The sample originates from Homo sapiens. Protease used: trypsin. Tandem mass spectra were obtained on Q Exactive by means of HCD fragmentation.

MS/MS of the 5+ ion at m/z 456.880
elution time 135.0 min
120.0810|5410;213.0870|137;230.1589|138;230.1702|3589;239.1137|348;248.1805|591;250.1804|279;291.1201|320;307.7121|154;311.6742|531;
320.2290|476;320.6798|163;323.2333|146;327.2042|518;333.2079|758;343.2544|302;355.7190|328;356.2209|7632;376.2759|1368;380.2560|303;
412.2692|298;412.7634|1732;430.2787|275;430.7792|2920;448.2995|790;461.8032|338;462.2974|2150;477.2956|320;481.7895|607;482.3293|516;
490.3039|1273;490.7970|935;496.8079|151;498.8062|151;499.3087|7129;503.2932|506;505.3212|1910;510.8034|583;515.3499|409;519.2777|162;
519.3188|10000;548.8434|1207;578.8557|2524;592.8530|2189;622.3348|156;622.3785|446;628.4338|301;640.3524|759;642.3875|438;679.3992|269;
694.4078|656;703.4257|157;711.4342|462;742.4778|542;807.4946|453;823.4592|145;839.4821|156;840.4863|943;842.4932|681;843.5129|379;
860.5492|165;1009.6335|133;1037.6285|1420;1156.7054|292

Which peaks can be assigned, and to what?
- immonium F, 120.08
- int(PD), 213.09
- cleaved tag, 230.17
- int(HT), 239.11
- b2++, 250.18
- y3++, 323.23
- int(IVN), 327.20
- y6+++, 333.21
- b1, 343.25
- b4++, 356.22
- y1, 376.28
- y4++, 380.26
- b5++, 412.76
- y5++, 430.78
- b6++, 462.30
- b2-NH3, 482.33
- y6-H2O++, 490.30
- y6-NH3++, 490.80
- y6++, 499.31
- b7-NH3++, 510.80
- y2-NH3, 515.35
- b7++, 519.32
- y7++, 548.84
- b8++, 592.85
- y8++, 622.38
- y3-NH3, 628.43
- b9++, 642.39
- y9++, 679.40
- b4-NH3, 694.41
- b4, 711.43
- y4-NH3, 742.48
- b5-NH3, 807.49
- y5, 860.55
- a7, 1009.63
- b7, 1037.63

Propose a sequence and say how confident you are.
[TMT6plex]-IRPDIVNFVHTNLRK[TMT6plex] [very strong]

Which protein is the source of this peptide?
Large ribosomal subunit protein uL4 (RPL4, P36578), residues 32 to 46.